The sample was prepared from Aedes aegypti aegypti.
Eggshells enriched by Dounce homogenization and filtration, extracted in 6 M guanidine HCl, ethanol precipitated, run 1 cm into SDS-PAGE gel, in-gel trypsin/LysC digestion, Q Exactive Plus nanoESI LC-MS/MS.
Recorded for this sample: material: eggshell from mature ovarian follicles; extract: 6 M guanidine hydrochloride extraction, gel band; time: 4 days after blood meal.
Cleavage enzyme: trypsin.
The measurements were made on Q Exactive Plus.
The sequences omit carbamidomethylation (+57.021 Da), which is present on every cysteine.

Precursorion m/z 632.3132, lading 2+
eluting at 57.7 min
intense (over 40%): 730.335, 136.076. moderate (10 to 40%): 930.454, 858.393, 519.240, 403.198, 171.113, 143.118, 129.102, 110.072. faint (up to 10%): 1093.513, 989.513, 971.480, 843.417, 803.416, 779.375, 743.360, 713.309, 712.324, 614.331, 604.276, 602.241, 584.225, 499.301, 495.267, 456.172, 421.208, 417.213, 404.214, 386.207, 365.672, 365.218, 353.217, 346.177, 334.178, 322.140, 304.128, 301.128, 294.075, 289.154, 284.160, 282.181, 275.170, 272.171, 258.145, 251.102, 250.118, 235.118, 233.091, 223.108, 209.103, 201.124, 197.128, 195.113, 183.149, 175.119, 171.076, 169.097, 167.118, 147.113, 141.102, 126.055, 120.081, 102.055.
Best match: VAYSIPNDEQK
Match probability: 99%
Mods: none; Chemical formula: C55H86N14O20; Error: -1.9 ppm; Bonds covered: 8 of 10; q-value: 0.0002
Annotation:
- 730.34: y6
- 136.08: immonium Y
- 171.11: b2
- 143.12: a2
- 403.20: b4-18
- 519.24: y4
- 129.10: y1-18
- 930.45: y8
- 1093.51: y9
- 386.21: y3-18
- 843.42: y7
- 251.10: int YS
- 456.17: int PNDE
- 713.31: y6-17
- 147.11: y1
- 712.32: y6-18
- 404.21: y3
- 233.09: int YS-18
- 304.13: int AYS-18
- 275.17: y2
- 102.06: immonium E
- 258.15: y2-17
- 421.21: b4
- 334.18: b3
- 223.11: int YS-28
- 322.14: int AYS
- 365.67: y6(2+)
- 201.12: int SI